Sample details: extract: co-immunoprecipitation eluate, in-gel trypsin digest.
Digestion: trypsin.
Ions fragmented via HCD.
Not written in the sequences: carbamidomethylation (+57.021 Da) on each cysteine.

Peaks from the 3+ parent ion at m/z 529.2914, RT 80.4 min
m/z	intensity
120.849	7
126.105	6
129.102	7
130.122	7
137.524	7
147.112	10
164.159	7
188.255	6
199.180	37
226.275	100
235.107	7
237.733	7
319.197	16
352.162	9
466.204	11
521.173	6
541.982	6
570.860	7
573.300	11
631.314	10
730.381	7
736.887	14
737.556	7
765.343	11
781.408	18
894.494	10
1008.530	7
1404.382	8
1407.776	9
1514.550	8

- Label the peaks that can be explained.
  129.102 [y1-H2O] | 147.112 [y1] | 199.180 [a2] | 319.197 [y3] | 352.162 [int. VDH] | 466.204 [int. VDHN] | 573.300 [y10²⁺] | 736.887 [y13²⁺] | 781.408 [y7] | 894.494 [y8] | 1008.530 [y9]

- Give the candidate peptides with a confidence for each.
  LIVDHNIADYITAK (0.99)

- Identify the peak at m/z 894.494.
  That's y8 at m/z 894.494, in other words the last 8 residues (IADYITAK), charge 1+.

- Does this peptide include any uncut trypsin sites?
  It has none.